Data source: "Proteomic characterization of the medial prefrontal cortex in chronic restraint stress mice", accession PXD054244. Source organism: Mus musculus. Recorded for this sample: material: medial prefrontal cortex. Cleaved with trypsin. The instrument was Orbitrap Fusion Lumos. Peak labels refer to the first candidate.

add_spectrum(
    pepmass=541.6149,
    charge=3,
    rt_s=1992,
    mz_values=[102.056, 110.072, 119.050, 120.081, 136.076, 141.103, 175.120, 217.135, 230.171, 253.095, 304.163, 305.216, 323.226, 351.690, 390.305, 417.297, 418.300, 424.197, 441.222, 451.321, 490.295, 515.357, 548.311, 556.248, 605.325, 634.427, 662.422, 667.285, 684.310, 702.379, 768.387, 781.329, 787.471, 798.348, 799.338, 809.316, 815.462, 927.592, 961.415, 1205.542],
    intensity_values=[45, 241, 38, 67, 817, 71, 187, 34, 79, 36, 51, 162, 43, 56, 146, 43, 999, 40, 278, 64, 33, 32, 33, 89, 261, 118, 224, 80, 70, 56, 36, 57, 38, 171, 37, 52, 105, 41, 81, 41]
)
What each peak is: 175.120 y1, 304.163 y2, 441.222 y3, 556.248 y4, 684.310 y5, 798.348 y6, 961.415 y7, 1205.542 y9, 418.300 b1, 515.357 b2, 662.422 b3, 424.197 y3-NH3, 667.285 y5-NH3, 781.329 y6-NH3, 390.305 a1, 634.427 a3, 253.095 int(DH), 102.056 Imm-E, 110.072 Imm-H, 120.081 Imm-F, 136.076 Imm-Y, 305.216 cleaved tag
Proposed sequence: [+304.2071]-LPFYNQDHER
Reliability: 99%
Other possibilities: none
Mods: a TMTpro tag on the N-terminus
Elemental formula: C67[13C]7H108N18[15N]2O21
Theoretical neutral mass: 1621.8173 Da
Intensity explained: 78%
Measured neutral mass: 1621.823 Da